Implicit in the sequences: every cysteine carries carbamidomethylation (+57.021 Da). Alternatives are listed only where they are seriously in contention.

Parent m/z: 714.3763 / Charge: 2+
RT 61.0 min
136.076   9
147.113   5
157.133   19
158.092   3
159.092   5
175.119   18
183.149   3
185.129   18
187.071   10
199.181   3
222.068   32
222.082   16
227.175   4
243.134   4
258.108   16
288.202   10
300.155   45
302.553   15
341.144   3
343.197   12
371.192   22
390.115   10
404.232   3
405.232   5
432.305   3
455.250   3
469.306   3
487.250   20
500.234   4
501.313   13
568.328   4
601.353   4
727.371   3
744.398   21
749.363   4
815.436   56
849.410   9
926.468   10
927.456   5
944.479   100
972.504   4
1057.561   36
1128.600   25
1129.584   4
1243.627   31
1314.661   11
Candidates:
* IADALEANENVIR	0.99
Modified residues: none
Chemical formula: C60H102N18O22
Calculated monoisotopic mass: 1426.7416 Da
Cleavages seen: 10 of 12
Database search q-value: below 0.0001
From protein: Delta-1-pyrroline-5-carboxylate synthase (KK1_038245, A0A151RCP4)
Protein positions: 324-336
Observed mass: 1426.738 Da
Order not shown by the fragments: N8-E9, N10-V11
Interpreted peaks: [(944.48, "y8"), (815.44, "y7"), (300.16, "b3"), (1057.56, "y9"), (1243.63, "y11"), (1128.60, "y10"), (371.19, "b4"), (744.40, "y6"), (157.13, "a2"), (175.12, "y1"), (185.13, "b2"), (258.11, "internal-ADA"), (501.31, "y4"), (343.20, "a4"), (1314.66, "y12"), (187.07, "internal-AD"), (926.47, "y8-H2O"), (288.20, "y2"), (243.13, "internal-LE"), (158.09, "y1-NH3"), (727.37, "y6-NH3")]

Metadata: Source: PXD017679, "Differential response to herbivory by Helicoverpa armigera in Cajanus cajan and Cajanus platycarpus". Taxonomy: Cajanus cajan. Digestion protease: trypsin. Instrument = Q Exactive HF.